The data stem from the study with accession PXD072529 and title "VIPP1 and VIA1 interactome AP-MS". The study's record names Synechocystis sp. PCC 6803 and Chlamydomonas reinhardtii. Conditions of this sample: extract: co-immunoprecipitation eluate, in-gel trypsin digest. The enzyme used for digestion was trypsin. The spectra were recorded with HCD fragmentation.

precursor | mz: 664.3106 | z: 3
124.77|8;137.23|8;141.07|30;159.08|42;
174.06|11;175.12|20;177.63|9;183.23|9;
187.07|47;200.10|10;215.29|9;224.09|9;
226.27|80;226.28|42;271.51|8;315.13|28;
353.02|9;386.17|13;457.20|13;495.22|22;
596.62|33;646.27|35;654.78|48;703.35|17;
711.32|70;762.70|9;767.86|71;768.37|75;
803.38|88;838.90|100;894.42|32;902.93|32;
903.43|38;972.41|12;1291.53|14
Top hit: GEQAALIW[Trp->Kynurenin]EGNDENERR (90%)
PTMs: oxidation to kynurenine on W8; Chemical formula: C81H127N27O32; Mass error: -2.0 ppm; Matched intensity: 75%; Bonds covered: 9 of 16; Neutral mass: 1989.910 Da
Peak assignments:
ion	m/z
y14++	838.90
y13++	803.38
y12++ iso1	768.37
y12++	767.86
y11++	711.32
y10++	654.78
b2+	187.07
a2+	159.08
y15++ iso1	903.43
y10-NH3++	646.27
y15-NH3++	894.42
y15++	902.93
b3+	315.13
y8++	495.22
y1+	175.12
y5+	703.35
y10-NH3+	1291.53
b4+	386.17
b5+	457.20
y8-NH3+	972.41
QA internal	200.10